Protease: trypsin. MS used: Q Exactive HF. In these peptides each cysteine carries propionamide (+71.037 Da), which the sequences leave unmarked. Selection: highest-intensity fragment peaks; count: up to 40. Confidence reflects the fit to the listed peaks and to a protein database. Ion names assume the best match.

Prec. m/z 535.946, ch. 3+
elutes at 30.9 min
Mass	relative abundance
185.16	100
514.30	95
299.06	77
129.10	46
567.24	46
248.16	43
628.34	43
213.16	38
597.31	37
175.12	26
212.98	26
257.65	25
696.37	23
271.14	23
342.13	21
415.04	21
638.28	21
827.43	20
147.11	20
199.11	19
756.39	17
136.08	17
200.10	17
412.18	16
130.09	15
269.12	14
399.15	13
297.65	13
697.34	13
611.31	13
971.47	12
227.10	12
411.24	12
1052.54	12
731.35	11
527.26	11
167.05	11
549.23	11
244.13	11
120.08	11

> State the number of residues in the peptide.
Number of residues: 16.

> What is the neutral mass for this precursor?
1604.816 Da, found by subtracting 1.00728 from the m/z and multiplying the difference by 3.

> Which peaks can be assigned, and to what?
147.11 y1 +K; 514.30 y5; 257.65 y5++; 628.34 y6 +N; 756.39 y7 +Q; 827.43 y8 +A; 1052.54 y11 +GPA; 697.34 y14++ +PED; 213.16 b2 +VI; 611.31 b6; 129.10 y1-H2O; 130.09 y1-NH3; 185.16 a2; 269.12 internal-NPG; 271.14 internal-AAQ; 342.13 internal-PED; 399.15 internal-PEDG; 567.24 internal-PEDGPA

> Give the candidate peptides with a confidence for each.
VIPEDGPAAQNPGNVK (99%)